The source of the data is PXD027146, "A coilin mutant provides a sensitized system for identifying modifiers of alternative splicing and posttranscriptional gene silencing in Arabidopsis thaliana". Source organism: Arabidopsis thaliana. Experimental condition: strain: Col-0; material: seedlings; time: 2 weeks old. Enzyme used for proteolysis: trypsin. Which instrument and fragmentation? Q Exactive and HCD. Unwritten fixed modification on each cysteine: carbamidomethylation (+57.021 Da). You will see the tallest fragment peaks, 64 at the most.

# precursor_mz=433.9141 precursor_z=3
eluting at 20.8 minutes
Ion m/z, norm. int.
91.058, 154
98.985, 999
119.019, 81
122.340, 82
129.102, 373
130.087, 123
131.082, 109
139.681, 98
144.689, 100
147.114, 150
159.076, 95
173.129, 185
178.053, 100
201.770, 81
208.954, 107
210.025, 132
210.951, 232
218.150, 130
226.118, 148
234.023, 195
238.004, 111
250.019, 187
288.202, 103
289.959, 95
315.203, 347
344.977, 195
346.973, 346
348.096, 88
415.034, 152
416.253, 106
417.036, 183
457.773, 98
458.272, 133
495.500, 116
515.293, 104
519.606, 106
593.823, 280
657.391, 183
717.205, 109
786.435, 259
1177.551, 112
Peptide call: LSANKELQTPAK (firm, 99%)
PTMs: none
Precursor mass error: +0.8 ppm
Intensity explained: 32%
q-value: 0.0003
Species: Arabidopsis thaliana
Neutral mass: 1298.720 Da
Order not fixed by the main ion series: S2-N4, L7-Q8
Identified fragments: 129.102 -> y1-H2O, 130.087 -> y1-NH3, 147.114 -> y1, 173.129 -> a2, 218.150 -> y2, 315.203 -> y3, 416.253 -> y4, 457.773 -> y8++, 593.823 -> y11++, 657.391 -> y6, 786.435 -> y7